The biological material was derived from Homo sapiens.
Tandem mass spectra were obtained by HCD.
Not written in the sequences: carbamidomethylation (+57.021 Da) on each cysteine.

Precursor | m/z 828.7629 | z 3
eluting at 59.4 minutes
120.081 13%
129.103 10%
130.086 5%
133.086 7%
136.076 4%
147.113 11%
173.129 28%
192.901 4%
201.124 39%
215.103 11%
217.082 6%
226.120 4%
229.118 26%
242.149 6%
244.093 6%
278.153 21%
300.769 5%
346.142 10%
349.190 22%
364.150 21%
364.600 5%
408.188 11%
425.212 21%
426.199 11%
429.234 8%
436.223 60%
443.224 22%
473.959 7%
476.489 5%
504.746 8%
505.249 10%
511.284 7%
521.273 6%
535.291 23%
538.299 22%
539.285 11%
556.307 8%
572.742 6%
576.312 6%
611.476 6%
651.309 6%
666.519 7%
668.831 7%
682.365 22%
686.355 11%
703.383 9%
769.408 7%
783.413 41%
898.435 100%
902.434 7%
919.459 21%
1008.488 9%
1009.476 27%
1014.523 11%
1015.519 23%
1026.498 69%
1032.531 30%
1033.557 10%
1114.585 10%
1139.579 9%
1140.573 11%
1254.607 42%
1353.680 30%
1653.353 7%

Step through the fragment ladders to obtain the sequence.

Neutral precursor mass: 2483.267 Da, from m/z 828.7629 at charge 3+.

The y-ion series, read from the C-terminus, with a start of 19.018 (water plus a proton):
y1 147.113: +128.095 = K
y2 278.153: +131.040 = M
y3 349.190: +71.037 = A
y4 436.223: +87.033 = S
y5 535.291: +99.068 = V
y6 682.365: +147.074 = F
y7 783.413: +101.048 = T
y8 898.435: +115.022 = D
y9 1026.498: +128.063 = Q
y10 1139.579: +113.081 = L/I
y11 1254.607: +115.028 = D
y12 1353.680: +99.073 = V
How far from the last y ion to MH+? 1130.59 = a gap that this step does not resolve

b ions read from the N-terminal end; the starting point is a proton (1.007):
b2 201.124: +200.117 = a mass that would fit L/I + S, or T + V
b 443.224: +242.100 = a mass that would fit N + Q
b 556.307: +113.083 = L/I
b 703.383: +147.076 = F
b 919.459: +216.076 = a mass that would fit D + T, or E + S
b 1032.531: +113.072 = L/I

The complement of y 1353.680 lies 99.07 from b 1032.531: V

Reading, N- to C-terminus: {200.117}{242.100}LF{216.076}LVVDLQDTFVSAMK (unresolved stretches are given as masses). L is written for L/I.

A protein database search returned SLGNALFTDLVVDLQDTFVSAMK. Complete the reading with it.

The gap of 200.117 is SL, calculated 200.116.
The gap of 242.100 is GNA, calculated 242.102.
The gap of 216.076 is TD, calculated 216.075.
Whole peptide: calculated 2483.262 Da, measured 2483.267.

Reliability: 99%
Assigned peaks: 120.081: imm. F; 129.103: y1-H2O; 130.086: y1-NH3; 147.113: y1; 173.129: a2; 201.124: b2; 215.103: VD internal; 217.082: TD internal; 229.118: DL internal; 242.149: LQ internal; 244.093: QD internal; 278.153: y2; 346.142: FTD-H2O internal; 349.190: y3; 364.150: FTD internal; 425.212: b5-H2O; 426.199: b5-NH3; 429.234: TDLV internal; 436.223: y4; 443.224: b5; 504.746: y9-H2O^2; 505.249: y9-H2O^2 13C; 535.291: y5; 538.299: b6-H2O; 539.285: b6-NH3; 556.307: b6; 668.831: y12-NH3^2; 682.365: y6; 686.355: b7-NH3; 703.383: b7; 783.413: y7; 898.435: y8; 902.434: b9-NH3; 919.459: b9; 1008.488: y9-H2O; 1009.476: y9-NH3; 1014.523: b10-H2O; 1015.519: b10-NH3; 1026.498: y9; 1032.531: b10; 1114.585: b11-NH3; 1139.579: y10; 1140.573: y10 13C; 1254.607: y11; 1353.680: y12